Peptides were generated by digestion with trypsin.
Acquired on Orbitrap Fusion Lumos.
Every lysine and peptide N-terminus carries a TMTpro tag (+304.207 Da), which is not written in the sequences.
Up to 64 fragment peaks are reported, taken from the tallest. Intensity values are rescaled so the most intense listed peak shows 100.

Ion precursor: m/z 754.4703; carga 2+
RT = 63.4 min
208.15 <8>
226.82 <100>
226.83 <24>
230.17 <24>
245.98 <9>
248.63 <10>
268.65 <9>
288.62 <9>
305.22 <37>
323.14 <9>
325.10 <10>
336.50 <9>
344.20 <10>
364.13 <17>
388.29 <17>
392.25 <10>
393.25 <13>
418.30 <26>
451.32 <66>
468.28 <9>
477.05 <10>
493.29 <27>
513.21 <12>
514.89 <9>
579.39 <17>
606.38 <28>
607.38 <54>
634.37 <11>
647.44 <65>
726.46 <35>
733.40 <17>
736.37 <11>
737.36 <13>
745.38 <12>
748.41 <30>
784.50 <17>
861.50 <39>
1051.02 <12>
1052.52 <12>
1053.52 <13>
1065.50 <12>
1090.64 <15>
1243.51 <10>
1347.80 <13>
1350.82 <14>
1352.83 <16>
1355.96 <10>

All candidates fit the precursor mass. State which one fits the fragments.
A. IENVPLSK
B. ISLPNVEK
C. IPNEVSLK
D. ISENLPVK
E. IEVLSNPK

Option D. Matched b and y ion counts: 3 for A, 3 for B, 3 for C, 7 for D and 3 for E.

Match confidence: 95%
Labelled peaks: 451.32 [y1]; 647.44 [y3]; 1090.64 [y7]; 418.30 [b1]; 634.37 [b3]; 748.41 [b4]; 861.50 [b5]; 606.38 [a3]; 305.22 [tag ion]